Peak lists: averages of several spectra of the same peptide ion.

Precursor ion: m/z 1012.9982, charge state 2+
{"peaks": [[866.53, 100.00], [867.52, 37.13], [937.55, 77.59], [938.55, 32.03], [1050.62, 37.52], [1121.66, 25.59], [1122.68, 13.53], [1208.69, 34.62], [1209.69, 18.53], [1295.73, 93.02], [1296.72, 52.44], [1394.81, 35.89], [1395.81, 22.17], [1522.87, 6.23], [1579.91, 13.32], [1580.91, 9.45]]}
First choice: AITC(cam)GQVSSAIAPC(cam)LSYAR [secure, 99%]
Mods: carbamidomethylation on C4 and carbamidomethylation on C14
Formula: C85H141N25O28S2
Calculated mass: 2023.9819 Da
Matched intensity: 100%
Backbone bonds with an ion: 9 of 18
Stretches of unproven order: A1-C4, P13-R19
Fragment matches:
- y7, 866.53
- y8, 937.55
- y9, 1050.62
- y10, 1121.66
- y11, 1208.69
- y12, 1295.73
- y13, 1394.81
- y14, 1522.87
- y15, 1579.91
- y7 isotope, 867.52
- y8 isotope, 938.55
- y10 isotope, 1122.68
- y11 isotope, 1209.69
- y12 isotope, 1296.72
- y13 isotope, 1395.81
- y15 isotope, 1580.91

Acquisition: The origin of the sample is Zea mays. Peptide fragmentation: HCD. MS2 resolution: low (0.5 m/z tolerance).